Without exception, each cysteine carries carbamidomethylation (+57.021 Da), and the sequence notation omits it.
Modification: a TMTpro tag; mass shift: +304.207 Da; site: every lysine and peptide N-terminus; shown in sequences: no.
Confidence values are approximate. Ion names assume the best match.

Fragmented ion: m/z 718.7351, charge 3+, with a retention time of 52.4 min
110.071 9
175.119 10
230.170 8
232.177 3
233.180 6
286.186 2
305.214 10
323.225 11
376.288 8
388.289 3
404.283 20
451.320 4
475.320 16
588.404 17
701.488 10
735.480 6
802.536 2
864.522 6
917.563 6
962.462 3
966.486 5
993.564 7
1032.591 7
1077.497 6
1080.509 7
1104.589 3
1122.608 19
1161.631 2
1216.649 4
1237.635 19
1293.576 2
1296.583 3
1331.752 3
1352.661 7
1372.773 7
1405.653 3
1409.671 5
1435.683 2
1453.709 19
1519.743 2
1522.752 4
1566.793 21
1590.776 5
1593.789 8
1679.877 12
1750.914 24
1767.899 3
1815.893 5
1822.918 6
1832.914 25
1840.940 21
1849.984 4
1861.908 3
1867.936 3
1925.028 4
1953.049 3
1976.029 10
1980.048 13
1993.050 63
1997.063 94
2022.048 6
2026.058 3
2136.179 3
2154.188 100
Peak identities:
y1	175.12
intact tag	305.21
a1	376.29
b1	404.28
b2	475.32
b3	588.40
b4	701.49
y3	735.48
b5	802.54
y4	864.52
b6	917.56
y5	993.56
b7	1032.59
y6-18	1104.59
y6	1122.61
b8	1161.63
y7	1237.64
y8	1352.66
y9	1453.71
y10	1566.79
y11	1679.88
y12	1750.91
p	2154.19
Call: VAILTDDEEEQKR
Posterior probability: 0.99
Modified residues: only the fixed ones; Cleavages seen: 11 of 12; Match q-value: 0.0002; Observed mass: 2153.183 Da

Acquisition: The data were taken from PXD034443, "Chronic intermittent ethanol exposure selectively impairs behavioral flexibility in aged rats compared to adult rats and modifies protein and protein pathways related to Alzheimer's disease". The sample was obtained from Rattus norvegicus. Protease used: trypsin. Analysis was carried out on Q Exactive HF.